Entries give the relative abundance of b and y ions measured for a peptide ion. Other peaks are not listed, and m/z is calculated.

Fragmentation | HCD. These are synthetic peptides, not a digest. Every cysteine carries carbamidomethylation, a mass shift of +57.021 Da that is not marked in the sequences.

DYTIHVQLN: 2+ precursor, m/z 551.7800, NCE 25
133.061/100 <y1+>
246.145/43 <y2+>
279.098/32 <b2+>
374.203/5 <y3+>
380.145/11 <b3+>
412.735/3 <y7++>
429.211/12 <b7++>
473.272/2 <y4+>
485.753/11 <b8++>
494.267/1 <y8++>
610.331/10 <y5+>
630.288/12 <b5+>
723.415/12 <y6+>
729.357/15 <b6+>
824.462/52 <y7+>
857.415/70 <b7+>
970.499/64 <b8+>

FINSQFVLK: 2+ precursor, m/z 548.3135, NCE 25
147.113/4 <y1+>
260.197/5 <y2+>
261.160/25 <b2+>
359.265/2 <y3+>
375.203/5 <b3+>
418.237/2 <y7++>
474.779/3 <y8++>
506.334/3 <y4+>
634.392/3 <y5+>
721.424/13 <y6+>
835.467/100 <y7+>
948.551/6 <y8+>

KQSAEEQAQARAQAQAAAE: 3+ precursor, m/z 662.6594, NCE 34
148.060/100 <y1+>
219.098/81 <y2+>
257.161/9 <b2+>
290.135/6 <y3+>
337.161/3 <b6++>
344.193/5 <b3+>
361.172/3 <y4+>
401.190/9 <b7++>
415.230/6 <b4+>
436.709/9 <b8++>
500.738/2 <b9++>
536.257/2 <b10++>
544.273/11 <b5+>
614.307/9 <b11++>
649.826/9 <b12++>
657.331/2 <y13++>
673.315/12 <b6+>
713.855/39 <b13++>
749.374/61 <b14++>
801.374/11 <b7+>
813.403/76 <b15++>
848.922/47 <b16++>
872.411/6 <b8+>
884.440/22 <b17++>
915.464/1 <y9+>
919.959/5 <b18++>
986.501/2 <y10+>
1000.469/2 <b9+>
1071.506/2 <b10+>

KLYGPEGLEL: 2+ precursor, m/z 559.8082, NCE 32
132.102/77 <y1+>
242.186/8 <b2+>
261.145/13 <y2+>
344.687/5 <b6++>
373.198/8 <b7++>
405.250/19 <b3+>
462.271/10 <b4+>
559.324/8 <b5+>
560.293/8 <y5+>
657.345/6 <y6+>
688.366/22 <b6+>
714.367/9 <y7+>
745.388/99 <b7+>
858.472/100 <b8+>
987.515/79 <b9+>

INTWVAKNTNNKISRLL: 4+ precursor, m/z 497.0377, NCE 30
132.102/22 <y1+>
228.134/12 <b2+>
245.186/2 <y2+>
329.182/3 <b3+>
365.253/2 <y6++>
401.287/1 <y3+>
422.274/2 <y7++>
434.261/3 <y11+++>
457.940/4 <y12+++>
479.296/1 <y8++>
488.319/26 <y4+>
490.963/16 <y13+++>
529.819/3 <y9++>
552.990/24 <y14+++>
580.988/11 <b15+++>
586.672/54 <y15+++>
586.841/16 <y10++>
601.403/42 <y5+>
618.683/32 <b16+++>
624.687/100 <y16+++>
650.888/17 <y11++>
686.407/63 <y12++>
729.498/5 <y6+>
735.941/72 <y13++>
828.981/28 <y14++>
843.541/4 <y7+>
879.505/2 <y15++>
957.584/2 <y8+>
1058.632/2 <y9+>
1172.675/3 <y10+>

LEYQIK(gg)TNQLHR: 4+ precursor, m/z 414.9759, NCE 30
156.593/6 <y2++>
175.119/60 <y1+>
213.135/7 <y3++>
243.134/61 <b2+>
312.178/100 <y2+>
334.185/10 <y5++>
375.216/5 <y8+++>
384.709/42 <y6++>
406.197/10 <b3+>
425.262/70 <y3+>
472.257/4 <y10+++>
505.778/61 <y7++>
553.320/51 <y4+>
562.320/47 <y8++>
626.349/7 <y9++>
647.340/4 <b5+>
667.363/43 <y5+>
707.881/4 <y10++>
768.411/84 <y6+>
1010.549/10 <y7+>

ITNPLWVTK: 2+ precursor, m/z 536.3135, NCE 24
147.113/3 <y1+>
215.139/61 <b2+>
248.160/5 <y2+>
329.182/13 <b3+>
347.229/6 <y3+>
372.226/8 <y6++>
426.235/2 <b4+>
429.248/36 <y7++>
479.771/11 <y8++>
533.308/9 <y4+>
539.319/2 <b5+>
646.392/4 <y5+>
725.398/2 <b6+>
743.445/91 <y6+>
824.466/1 <b7+>
857.488/100 <y7+>
958.536/36 <y8+>

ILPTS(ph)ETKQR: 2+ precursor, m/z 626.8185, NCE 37
175.119/100 <y1+>
227.175/26 <b2+>
303.178/25 <y2+>
431.272/21 <y3+>
513.734/65 <y8++>
532.320/60 <y4+>
661.363/46 <y5+>
828.361/11 <y6+>
1026.462/35 <y8+>

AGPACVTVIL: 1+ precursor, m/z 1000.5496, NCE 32
226.119/69 <b3+>
245.186/7 <y2+>
297.156/100 <b4+>
457.186/73 <b5+>
556.255/66 <b6+>
657.302/46 <b7+>
756.371/35 <b8+>
869.455/10 <b9+>

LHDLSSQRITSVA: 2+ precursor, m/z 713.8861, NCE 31
189.123/4 <y2+>
251.150/99 <b2+>
366.177/53 <b3+>
469.246/12 <b8++>
479.261/14 <b4+>
525.788/9 <b9++>
566.293/5 <b5+>
576.312/19 <b10++>
619.828/26 <b11++>
646.388/7 <y6+>
653.325/4 <b6+>
657.344/66 <y12++>
669.362/15 <b12++>
774.447/6 <y7+>
861.479/17 <y8+>
937.485/3 <b8+>
948.511/39 <y9+>
1061.595/30 <y10+>
1151.617/4 <b10+>
1176.622/100 <y11+>

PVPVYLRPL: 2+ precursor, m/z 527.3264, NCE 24
132.102/1 <y1+>
197.128/25 <b2+>
229.155/4 <y2+>
429.266/100 <y7++>
478.800/3 <y8++>
498.340/2 <y4+>
661.403/11 <y5+>
760.472/3 <y6+>
857.524/56 <y7+>

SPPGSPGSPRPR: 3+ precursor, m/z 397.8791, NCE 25
185.092/8 <b2+>
383.720/3 <y7++>
427.236/2 <y8++>
455.746/7 <y9++>
504.273/100 <y10++>